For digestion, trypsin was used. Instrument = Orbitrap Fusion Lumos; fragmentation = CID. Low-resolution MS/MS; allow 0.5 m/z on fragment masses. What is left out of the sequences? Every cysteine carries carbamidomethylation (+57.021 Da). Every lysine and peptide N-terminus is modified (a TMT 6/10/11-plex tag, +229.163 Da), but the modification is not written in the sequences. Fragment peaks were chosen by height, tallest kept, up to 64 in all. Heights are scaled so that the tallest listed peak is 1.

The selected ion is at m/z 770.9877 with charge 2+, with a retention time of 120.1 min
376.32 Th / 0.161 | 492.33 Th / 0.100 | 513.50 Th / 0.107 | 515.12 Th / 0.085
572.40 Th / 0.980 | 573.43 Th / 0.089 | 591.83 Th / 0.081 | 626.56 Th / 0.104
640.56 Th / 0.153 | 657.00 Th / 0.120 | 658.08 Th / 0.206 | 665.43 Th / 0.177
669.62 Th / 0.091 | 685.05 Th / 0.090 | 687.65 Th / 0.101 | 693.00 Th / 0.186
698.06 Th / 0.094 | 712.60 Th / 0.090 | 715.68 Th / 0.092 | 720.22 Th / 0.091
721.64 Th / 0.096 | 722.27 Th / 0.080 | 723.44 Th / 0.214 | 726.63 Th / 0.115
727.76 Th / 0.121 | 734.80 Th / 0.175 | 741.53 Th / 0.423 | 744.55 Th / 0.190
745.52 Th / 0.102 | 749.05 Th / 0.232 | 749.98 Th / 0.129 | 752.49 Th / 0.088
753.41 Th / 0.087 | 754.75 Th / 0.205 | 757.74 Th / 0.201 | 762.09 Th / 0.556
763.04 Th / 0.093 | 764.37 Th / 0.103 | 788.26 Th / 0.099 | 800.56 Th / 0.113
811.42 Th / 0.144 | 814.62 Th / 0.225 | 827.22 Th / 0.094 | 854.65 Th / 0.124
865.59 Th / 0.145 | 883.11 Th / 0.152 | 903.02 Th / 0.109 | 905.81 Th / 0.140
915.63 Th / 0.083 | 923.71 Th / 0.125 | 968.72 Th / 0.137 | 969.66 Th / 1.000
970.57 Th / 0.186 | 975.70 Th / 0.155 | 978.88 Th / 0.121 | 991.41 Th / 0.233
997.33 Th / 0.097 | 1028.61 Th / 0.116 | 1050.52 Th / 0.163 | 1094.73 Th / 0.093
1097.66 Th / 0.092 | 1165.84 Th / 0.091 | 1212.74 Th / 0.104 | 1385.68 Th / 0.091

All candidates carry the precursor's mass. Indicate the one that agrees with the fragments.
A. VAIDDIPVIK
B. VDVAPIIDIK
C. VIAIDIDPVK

C fits best. Count of matched b and y ions: 7 for A, 4 for B and 14 for C.

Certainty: very strong
Peak assignments:
y1	376.32
b3	513.50
y7++	515.12
y3	572.40
y3 13C	573.43
b4	626.56
y4	687.65
b5-H2O	723.44
b5	741.53
prec-H2O++	762.09
y5	800.56
b6	854.65
y6	915.63
b7	969.66
b7 13C	970.57
y7	1028.61
b9	1165.84
y9	1212.74